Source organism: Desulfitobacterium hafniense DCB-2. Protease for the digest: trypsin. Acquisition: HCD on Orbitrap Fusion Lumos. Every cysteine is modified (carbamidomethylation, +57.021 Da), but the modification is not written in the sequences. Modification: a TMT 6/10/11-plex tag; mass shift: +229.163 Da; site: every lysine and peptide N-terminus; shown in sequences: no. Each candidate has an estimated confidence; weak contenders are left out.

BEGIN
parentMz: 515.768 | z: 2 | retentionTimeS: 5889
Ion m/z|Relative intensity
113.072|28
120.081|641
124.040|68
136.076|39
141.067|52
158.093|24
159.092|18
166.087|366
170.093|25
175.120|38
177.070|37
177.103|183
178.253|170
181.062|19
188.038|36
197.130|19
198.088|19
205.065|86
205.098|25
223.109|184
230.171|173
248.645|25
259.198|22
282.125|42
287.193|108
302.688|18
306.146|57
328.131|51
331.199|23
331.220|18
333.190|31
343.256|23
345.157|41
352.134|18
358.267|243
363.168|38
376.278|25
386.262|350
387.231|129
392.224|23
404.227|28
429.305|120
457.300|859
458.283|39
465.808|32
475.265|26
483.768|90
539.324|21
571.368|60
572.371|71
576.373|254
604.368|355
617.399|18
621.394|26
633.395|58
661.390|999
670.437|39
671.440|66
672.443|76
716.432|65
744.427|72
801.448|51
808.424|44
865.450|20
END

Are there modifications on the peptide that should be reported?
Yes; oxidation on M6.

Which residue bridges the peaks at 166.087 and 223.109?
The gap amounts to 57.022; the matching residue is glycine (G) at residue mass 57.021.

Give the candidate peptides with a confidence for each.
1. GVAFGM(ox)GF, 99%

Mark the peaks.
661.390 is b5, 457.300 is b3, 120.081 is imm F, 166.087 is y1, 604.368 is b4, 386.262 is b2, 576.373 is a4, 358.267 is a2, 223.109 is y2, 230.171 is tag ion, 429.305 is a3, 287.193 is b1, 483.768 is p-64^2+, 205.065 is internal GM(ox), 744.427 is b6-64, 633.395 is a5, 306.146 is y3-64, 801.448 is b7-64, 808.424 is b6, 363.168 is y4-64, 177.070 is internal GM(ox)-28, 205.098 is y2-18, 259.198 is a1, 865.450 is b7, 352.134 is y3-18

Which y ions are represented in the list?
y1 and y2.